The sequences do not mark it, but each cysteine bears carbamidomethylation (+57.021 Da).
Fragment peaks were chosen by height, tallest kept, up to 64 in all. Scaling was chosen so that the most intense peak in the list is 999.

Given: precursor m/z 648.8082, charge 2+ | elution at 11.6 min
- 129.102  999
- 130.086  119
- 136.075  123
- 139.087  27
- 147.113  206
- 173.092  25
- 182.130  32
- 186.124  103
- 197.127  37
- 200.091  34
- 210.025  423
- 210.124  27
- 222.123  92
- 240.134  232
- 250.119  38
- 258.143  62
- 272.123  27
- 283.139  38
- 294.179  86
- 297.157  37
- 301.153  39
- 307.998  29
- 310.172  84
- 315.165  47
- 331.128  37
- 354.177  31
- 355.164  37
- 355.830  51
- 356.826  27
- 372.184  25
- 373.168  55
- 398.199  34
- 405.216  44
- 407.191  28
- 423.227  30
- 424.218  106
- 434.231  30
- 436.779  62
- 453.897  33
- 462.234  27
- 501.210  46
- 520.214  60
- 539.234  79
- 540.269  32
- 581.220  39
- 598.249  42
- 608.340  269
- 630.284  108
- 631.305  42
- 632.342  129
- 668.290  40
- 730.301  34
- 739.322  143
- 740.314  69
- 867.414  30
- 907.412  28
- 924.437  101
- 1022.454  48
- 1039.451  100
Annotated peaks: no assignments
Ranked matches: unidentified
Neutral mass: 1295.602 Da

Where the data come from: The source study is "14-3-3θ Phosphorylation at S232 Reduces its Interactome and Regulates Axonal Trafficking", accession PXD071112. The sample was prepared from Mus musculus. Recorded for this sample: material: cerebral cortex; genotype: 14-3-3θ S232A knock-in; sex: male; time: 3 months of age; extract: anti-14-3-3θ immunoprecipitation. Proteolysis was carried out with trypsin. Data were collected with HCD fragmentation on LTQ Orbitrap Velos.